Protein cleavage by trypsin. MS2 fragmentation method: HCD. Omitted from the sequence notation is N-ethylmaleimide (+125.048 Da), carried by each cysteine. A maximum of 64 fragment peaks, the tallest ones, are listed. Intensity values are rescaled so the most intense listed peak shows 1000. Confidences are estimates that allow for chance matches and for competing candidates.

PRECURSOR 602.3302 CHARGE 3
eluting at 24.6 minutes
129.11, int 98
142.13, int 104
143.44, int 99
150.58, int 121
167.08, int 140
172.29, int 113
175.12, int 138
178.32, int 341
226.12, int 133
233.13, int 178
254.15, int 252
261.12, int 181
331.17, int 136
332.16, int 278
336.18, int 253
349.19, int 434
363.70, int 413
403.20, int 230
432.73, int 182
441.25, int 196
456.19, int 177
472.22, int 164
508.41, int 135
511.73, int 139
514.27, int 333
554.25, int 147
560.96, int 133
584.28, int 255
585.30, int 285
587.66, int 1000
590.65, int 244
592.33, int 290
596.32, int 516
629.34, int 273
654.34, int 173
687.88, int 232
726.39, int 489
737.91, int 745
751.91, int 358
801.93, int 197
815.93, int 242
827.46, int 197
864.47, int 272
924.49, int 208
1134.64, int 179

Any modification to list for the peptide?
The answer is no.

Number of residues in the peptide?
Length: 16 residues.

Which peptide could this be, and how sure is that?
1. SSRPSRPLPTPPTQQR (confident)

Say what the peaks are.
175.12 -> y1+ | 629.34 -> y5+ | 726.39 -> y6+ | 363.70 -> y6++ | 924.49 -> y8+ | 1134.64 -> y10+ | 737.91 -> y13++ | 331.17 -> b3+ | 336.18 -> b6++ | 441.25 -> b8++ | 687.88 -> b13++ | 751.91 -> b14++ | 815.93 -> b15++ | 514.27 -> y4-H2O+ | 654.34 -> b6-NH3+ | 864.47 -> b8-NH3+ | 432.73 -> b8-NH3++ | 596.32 -> prec-H2O+++ | 129.11 -> R immonium

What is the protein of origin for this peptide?
DUF1776-domain containing protein (FGENESH: predicted gene_7.157, A0A0K3CL31, Rhodotorula toruloides), residues 505 to 520.

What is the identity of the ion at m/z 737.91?
m/z 737.91, ion y13++, the last 13 residues (PSRPLPTPPTQQR), charge 2+.

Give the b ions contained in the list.
b3, b6, b8, b13, b14 and b15.

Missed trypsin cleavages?
No.